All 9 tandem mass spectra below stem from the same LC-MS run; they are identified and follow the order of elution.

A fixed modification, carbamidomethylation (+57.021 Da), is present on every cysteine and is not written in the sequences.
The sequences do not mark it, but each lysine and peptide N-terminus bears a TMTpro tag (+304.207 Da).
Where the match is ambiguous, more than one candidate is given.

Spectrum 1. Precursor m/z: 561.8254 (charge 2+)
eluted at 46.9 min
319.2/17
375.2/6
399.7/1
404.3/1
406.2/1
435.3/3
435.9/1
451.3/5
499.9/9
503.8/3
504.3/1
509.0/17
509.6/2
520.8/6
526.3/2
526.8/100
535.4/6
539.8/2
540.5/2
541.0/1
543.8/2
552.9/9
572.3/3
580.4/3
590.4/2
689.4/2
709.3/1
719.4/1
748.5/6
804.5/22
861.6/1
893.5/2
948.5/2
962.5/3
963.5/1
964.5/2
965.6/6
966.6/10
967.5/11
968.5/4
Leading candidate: TLAVDGSR
Assignment confidence: 0.85
Could also be: AVLESSGR - 0.10
Another sequence also explains some of the peaks.
Monoisotopic mass: 1121.6365 Da
Peak labels (first sequence):
- y3, 319.2
- b5, 804.5
- b7, 948.5
- b3-H2O, 572.3
- precursor-H2O++, 552.9

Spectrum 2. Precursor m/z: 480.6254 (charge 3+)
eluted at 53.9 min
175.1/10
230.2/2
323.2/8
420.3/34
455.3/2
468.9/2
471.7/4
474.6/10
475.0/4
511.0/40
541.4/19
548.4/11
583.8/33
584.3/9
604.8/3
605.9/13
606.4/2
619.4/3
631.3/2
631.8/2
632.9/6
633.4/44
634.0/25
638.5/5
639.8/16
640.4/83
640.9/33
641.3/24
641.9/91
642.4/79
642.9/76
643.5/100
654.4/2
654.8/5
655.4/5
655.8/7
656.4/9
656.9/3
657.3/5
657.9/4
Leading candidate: DKGWAVR
Assignment confidence: 0.90
Monoisotopic mass: 1438.8542 Da
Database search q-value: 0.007
Peak labels:
- y1, 175.1
- y6++, 511.0
- b1, 420.3
- b3++, 455.3
- b4++, 548.4
- b5++, 583.8
- b6++, 633.4

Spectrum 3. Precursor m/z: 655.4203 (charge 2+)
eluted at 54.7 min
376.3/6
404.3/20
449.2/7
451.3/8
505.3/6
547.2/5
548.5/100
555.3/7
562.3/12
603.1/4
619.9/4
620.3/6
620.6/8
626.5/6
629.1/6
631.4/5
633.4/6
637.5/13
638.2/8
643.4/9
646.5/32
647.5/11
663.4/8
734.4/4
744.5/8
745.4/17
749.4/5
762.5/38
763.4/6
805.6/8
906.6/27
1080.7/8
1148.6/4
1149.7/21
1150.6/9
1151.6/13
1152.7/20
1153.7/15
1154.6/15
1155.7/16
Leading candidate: VTGTVPK
Assignment confidence: 0.99
Monoisotopic mass: 1308.8262 Da
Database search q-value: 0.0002
From protein: Alpha-mannosidase (KY5_7387, A0A291QLT5)
Location: 73-79
Peak labels:
- y1, 451.3
- y2, 548.5
- y3, 647.5
- y5, 805.6
- y6, 906.6
- b1, 404.3
- b2, 505.3
- b3, 562.3
- b4, 663.4
- b5, 762.5
- b5-H2O, 744.5
- a1, 376.3
- precursor-H2O++, 646.5
- b5 M+1, 763.4

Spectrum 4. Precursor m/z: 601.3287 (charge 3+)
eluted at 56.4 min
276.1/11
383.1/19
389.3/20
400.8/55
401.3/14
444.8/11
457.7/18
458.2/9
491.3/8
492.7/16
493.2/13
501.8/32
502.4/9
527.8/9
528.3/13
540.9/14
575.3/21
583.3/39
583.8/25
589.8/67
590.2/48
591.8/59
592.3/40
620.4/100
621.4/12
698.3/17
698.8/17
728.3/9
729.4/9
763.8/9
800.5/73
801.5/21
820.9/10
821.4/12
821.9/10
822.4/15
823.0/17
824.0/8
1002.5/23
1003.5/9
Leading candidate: SVEPNGNPQSVLTR
Assignment confidence: 0.99
Monoisotopic mass: 1800.9655 Da
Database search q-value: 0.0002
From protein: Putative secreted solute-binding protein (KY5_3679c, A0A291QB37)
Location: 400-413
Peak labels:
- y2, 276.1
- y3, 389.3
- y5, 575.3
- y7, 800.5
- y7++, 400.8
- y8++, 457.7
- y11++, 591.8
- b2, 491.3
- b3, 620.4
- b7, 1002.5
- b7++, 501.8
- b12++, 763.8
- b7-H2O++, 492.7
- b11-H2O++, 698.3
- b3 M+1, 621.4
- y7 M+1, 801.5
- b7 M+1, 1003.5

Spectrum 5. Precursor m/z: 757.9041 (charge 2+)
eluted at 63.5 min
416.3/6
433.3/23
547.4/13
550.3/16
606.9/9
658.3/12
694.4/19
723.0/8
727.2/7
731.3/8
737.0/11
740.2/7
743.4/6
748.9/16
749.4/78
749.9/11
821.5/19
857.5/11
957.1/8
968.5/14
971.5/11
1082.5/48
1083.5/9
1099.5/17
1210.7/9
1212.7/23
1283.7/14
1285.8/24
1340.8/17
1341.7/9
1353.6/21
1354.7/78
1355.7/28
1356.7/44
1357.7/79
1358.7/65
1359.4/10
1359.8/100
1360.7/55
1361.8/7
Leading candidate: QNFYNQLAGR
Assignment confidence: 0.99
Monoisotopic mass: 1513.7962 Da
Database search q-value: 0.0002
From protein: Putative ATP/GTP-binding protein (KY5_1502c, A0A291Q429)
Location: 255-264
Peak labels:
- y4, 416.3
- y6, 658.3
- y7, 821.5
- y8, 968.5
- y9, 1082.5
- b1, 433.3
- b2, 547.4
- b3, 694.4
- b4, 857.5
- b5, 971.5
- b6, 1099.5
- b7, 1212.7
- b8, 1283.7
- b9, 1340.8
- precursor-H2O++, 749.4
- y9 M+1, 1083.5
- b9 M+1, 1341.7

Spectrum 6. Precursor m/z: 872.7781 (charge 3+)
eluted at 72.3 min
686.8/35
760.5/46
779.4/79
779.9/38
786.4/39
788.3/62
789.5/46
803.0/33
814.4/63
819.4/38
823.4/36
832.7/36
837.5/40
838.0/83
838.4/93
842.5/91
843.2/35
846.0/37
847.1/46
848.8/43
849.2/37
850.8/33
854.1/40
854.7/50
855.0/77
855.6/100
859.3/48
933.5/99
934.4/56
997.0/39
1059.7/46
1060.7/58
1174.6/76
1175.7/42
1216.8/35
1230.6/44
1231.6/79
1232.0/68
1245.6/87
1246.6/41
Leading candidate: AIDDVDLTSHADSLAGNLSGGQR
Assignment confidence: 0.90
Monoisotopic mass: 2615.3112 Da
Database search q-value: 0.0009
From protein: Putative ABC transporter ATP-binding protein (KY5_4521, A0A291QCW2)
Location: 143-165
Peak labels:
- y8, 788.3
- y9, 859.3
- y11, 1059.7
- y12, 1174.6
- y13, 1245.6
- y17++, 842.5
- b6, 933.5
- b12++, 779.4
- b6 M+1, 934.4
- y12 M+1, 1175.7
- y13 M+1, 1246.6

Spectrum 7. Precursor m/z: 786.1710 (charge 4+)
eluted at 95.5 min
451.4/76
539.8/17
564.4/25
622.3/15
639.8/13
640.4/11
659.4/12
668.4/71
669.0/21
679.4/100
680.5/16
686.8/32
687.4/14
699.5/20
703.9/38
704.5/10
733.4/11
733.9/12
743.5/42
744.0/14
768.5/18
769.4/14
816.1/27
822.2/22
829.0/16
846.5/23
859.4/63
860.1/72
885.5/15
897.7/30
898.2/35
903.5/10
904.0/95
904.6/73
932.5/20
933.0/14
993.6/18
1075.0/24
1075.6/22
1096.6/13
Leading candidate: QTAGAISYFELSYAGDGINTVDLK
Assignment confidence: 0.99
Monoisotopic mass: 3140.6527 Da
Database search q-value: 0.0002
From protein: Phosphate-binding protein (KY5_3809, A0A291QBG6)
Location: 244-267
Peak labels:
- y1, 451.4
- y2, 564.4
- y3, 679.4
- y6, 993.6
- y10++, 668.4
- y11++, 703.9
- y13++, 829.0
- y14++, 885.5
- b5, 733.4
- b6, 846.5
- b8, 1096.6
- b14++, 904.0
- b15++, 932.5
- b18++, 1075.0
- b13-H2O++, 859.4
- y3 M+1, 680.5

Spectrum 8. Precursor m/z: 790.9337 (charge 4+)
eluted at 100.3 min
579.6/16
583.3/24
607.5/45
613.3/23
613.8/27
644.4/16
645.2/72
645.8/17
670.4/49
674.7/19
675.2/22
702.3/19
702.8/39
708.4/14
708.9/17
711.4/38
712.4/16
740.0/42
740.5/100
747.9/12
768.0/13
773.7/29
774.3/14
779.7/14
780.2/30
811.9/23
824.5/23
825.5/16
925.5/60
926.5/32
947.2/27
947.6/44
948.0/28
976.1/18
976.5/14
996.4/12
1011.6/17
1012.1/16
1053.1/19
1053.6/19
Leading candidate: EGVDIKDENQTLATITLQNFFR
Assignment confidence: 0.90
Monoisotopic mass: 3159.7061 Da
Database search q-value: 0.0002
From protein: Protein translocase subunit SecA (secA, A0A291Q9L4)
Location: 353-374
Peak labels:
- y4, 583.3
- y5, 711.4
- y6, 824.5
- y7, 925.5
- b8++, 747.9
- b12++, 976.1
- b13++, 1011.6
- y5 M+1, 712.4
- y6 M+1, 825.5
- y7 M+1, 926.5

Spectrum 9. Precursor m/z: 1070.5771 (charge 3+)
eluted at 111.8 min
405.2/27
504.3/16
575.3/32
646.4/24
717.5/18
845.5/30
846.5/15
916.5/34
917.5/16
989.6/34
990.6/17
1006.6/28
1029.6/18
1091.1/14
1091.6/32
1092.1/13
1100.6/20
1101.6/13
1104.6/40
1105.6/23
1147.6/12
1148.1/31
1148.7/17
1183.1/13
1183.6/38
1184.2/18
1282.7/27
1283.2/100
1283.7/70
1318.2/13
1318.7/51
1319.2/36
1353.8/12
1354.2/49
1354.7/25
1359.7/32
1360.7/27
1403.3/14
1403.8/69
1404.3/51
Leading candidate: ADGAIAWDPSAPQLEALVALAQAAAVTER
Assignment confidence: 0.90
Monoisotopic mass: 3208.7053 Da
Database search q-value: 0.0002
From protein: Hydride transferase 1 (KY5_0706, A0A291Q2M9)
Location: 54-82
Peak labels:
- y3, 405.2
- y4, 504.3
- y5, 575.3
- y6, 646.4
- y7, 717.5
- y8, 845.5
- y9, 916.5
- y10, 1029.6
- y11, 1100.6
- b7, 989.6
- b8, 1104.6
- b11, 1359.7
- b19++, 1091.1
- b20++, 1147.6
- b21++, 1183.1
- b23++, 1283.2
- b24++, 1318.7
- b25++, 1353.8
- b26++, 1403.3
- y8 M+1, 846.5
- y9 M+1, 917.5
- b7 M+1, 990.6
- y11 M+1, 1101.6
- b8 M+1, 1105.6
- b11 M+1, 1360.7

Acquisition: Organism(s): Streptomyces formicae. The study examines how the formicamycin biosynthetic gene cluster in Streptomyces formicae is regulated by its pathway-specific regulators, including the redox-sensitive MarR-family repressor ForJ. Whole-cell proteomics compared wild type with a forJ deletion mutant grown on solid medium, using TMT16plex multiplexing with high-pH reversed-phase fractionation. Recorded for this sample: material: whole-cell biomass; medium: SFM agar; time: 5 days growth. Proteolytic enzyme: trypsin. The instrument in this experiment was Orbitrap Eclipse; ions were fragmented by CID. Fragment masses are of low resolution, good to about 0.5 m/z.